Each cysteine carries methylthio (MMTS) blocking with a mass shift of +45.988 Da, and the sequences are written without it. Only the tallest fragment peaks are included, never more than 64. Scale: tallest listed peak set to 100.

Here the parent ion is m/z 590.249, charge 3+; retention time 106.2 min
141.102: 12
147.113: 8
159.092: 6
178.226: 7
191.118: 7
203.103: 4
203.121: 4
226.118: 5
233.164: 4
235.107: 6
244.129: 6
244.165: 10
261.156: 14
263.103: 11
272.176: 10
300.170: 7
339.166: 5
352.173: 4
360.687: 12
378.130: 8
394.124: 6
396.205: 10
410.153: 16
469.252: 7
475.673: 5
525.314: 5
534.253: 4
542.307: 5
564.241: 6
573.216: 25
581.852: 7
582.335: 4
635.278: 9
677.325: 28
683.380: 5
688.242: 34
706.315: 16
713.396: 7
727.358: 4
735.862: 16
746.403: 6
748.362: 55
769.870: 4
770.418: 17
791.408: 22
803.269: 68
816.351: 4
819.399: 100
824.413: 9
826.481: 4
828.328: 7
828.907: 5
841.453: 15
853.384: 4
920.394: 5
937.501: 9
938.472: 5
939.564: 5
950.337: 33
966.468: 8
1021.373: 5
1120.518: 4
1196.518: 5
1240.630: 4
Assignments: y1 (147.11) | y2 (261.16) | y3 (410.15) | y4 (573.22) | y5 (688.24) | y6 (803.27) | y7 (950.34) | y7(2+) (475.67) | y8 (1021.37) | y13(2+) (828.33) | b5 (677.33) | b5(2+) (339.17) | b6 (748.36) | b7 (819.40) | b8 (966.47) | b10 (1196.52) | y2-NH3 (244.13) | a7 (791.41) | a8 (938.47) | int. FD-CO (235.11) | int. FD (263.10) | int. FDD (378.13) | int. DDY (394.12) | int. YRED (564.24)
First choice: LYREDAAFDDYCNK
Confidence: 0.99
Elemental formula: C76H109N19O26S2; Protein: Ankyrin repeat domain-containing protein 11 (Ankrd11, E9Q4F7); Neutral mass: 1767.725 Da; Order not fixed by the main ion series: Y2-D5
Another precursor seems to contribute: IWTEDGNLASTLGQHK (3+), giving b2 (300.17) | y4 (469.25) | y5 (582.34) | y6 (683.38) | y7 (770.42) | b7 (816.35) | y8 (841.45) | y12 (1240.63)

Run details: The sample under study is from Mus musculus. Sample details: strain: TSGFP trophoblast stem cell line; material: trophoblast stem cells; genotype: Tbl1x-3xFlag overexpression; treatment: PD0325901; dose: 3 µM; extract: anti-FLAG co-immunoprecipitation of nuclear extract, on-bead digest; method: Orbitrap Fusion Lumos. The protease used was trypsin. Fragmentation type: HCD.